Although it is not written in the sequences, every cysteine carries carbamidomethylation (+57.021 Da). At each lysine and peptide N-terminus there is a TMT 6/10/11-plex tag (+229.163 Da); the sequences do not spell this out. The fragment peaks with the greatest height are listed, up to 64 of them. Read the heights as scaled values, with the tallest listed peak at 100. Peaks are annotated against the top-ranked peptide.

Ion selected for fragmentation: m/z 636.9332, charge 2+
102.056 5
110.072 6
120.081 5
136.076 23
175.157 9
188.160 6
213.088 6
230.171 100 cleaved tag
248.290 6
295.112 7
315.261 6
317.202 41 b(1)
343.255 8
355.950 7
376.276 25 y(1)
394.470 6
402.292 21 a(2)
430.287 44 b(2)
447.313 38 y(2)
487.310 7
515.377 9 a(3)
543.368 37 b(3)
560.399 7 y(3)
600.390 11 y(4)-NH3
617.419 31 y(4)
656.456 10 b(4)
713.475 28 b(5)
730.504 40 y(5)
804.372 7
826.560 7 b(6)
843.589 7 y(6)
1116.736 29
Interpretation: SLILGIAK
How sure: 0.99
Close rivals: none
PTMs: only the fixed ones
Molecular formula: C54[13C]8H111N11[15N]2O14
Calculated monoisotopic mass: 1271.8583 Da
Intensity explained: 76%
Cleavages seen: 7 of 7
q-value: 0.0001
Protein: Troponin I type 2B (skeletal, fast), Tandem duplicate 2 (tnni2b.2, Q6DHP2)
Protein positions: 16-23
Precursor neutral mass: 1271.852 Da
Order not shown by the fragments: none

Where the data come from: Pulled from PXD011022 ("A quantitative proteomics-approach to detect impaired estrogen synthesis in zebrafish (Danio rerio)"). Organism: Danio rerio. Zebrafish were exposed for 21 days to the aromatase inhibitor fadrozole at 0, 0.1, 1 and 10 µg/L in a fish short-term reproduction assay to link aromatase inhibition with reproductive effects. Liver and gonad proteomes of each sex were quantified by TMT-6plex, with the dose groups and replicates pooled into one multiplexed run per tissue. Digested with trypsin. The instrument in this experiment was Q Exactive.